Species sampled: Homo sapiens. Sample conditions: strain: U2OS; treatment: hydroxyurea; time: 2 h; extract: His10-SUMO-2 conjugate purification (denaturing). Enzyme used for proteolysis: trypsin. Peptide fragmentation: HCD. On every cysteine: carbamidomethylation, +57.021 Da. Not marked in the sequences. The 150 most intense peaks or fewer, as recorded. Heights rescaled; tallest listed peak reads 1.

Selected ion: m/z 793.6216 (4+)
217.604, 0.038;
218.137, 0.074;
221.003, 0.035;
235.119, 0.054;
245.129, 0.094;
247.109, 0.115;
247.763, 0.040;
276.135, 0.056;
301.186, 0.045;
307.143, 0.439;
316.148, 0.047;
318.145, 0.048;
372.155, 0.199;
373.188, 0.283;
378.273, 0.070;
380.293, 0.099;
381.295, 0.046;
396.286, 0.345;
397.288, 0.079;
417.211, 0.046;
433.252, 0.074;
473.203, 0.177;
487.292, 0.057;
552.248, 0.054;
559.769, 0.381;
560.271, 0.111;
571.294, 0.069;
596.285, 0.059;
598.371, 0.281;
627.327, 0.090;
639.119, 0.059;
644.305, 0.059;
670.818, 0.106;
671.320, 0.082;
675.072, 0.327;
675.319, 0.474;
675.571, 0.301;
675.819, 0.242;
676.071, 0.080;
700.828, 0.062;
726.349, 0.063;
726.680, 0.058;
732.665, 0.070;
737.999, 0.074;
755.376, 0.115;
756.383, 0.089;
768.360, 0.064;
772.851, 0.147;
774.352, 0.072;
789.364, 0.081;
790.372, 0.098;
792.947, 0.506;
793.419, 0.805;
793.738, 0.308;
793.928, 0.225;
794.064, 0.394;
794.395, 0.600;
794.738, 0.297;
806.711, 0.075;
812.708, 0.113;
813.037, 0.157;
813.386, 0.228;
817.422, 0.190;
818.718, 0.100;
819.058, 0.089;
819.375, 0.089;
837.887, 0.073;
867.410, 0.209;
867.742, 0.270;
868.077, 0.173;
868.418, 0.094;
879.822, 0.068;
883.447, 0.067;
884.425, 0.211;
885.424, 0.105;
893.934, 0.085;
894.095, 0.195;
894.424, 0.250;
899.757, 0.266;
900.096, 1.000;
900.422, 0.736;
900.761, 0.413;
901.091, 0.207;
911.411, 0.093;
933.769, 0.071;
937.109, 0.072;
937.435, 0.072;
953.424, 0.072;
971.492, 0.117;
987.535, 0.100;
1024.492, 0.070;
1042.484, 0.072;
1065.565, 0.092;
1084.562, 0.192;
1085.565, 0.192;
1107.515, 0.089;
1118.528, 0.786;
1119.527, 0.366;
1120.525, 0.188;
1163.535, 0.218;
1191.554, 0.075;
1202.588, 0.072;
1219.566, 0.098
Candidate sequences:
* QFPTPFQLQ[+0.9840]CHIESTHTPHEFSTICK	0.85
* QFPTPFQ[+0.9840]LQCHIESTHTPHEFSTICK	0.10
Molecular formula: C141H207N37O43S2; Calculated mass: 3170.4590 Da; Precursor error: -0.5 ppm; Cleavages seen: 14 of 25; Protein match: Zinc finger protein 280D (ZNF280D, Q6N043); Species: Homo sapiens; Stretches of unproven order: Q1-F2, L8-Q9, C10-H11, I12-E13, S14-H16, P18-H19, F21-I24, C25-K26
Annotation, assuming the first: 307.143: y2+ | 755.376: y6+ | 884.425: y7+ | 1118.528: y9+ | 559.769: y9++ | 1219.566: y10+ | 772.851: y13++ | 893.934: y15++ | 596.285: y15+++ | 1042.484: y17++ | 1163.535: y19++ | 818.718: y20+++ | 900.096: y22+++ | 933.769: y23+++ | 276.135: b2+ | 373.188: b3+ | 571.294: b5+ | 867.410: y7-NH3+ | 789.364: prec-NH3++++ | 560.271: y9++ M+1 | 756.383: y6+ M+1 | 819.058: y20+++ M+1 | 868.418: y7-NH3+ M+1 | 885.424: y7+ M+1 | 1119.527: y9+ M+1 | 1120.525: y9+ M+2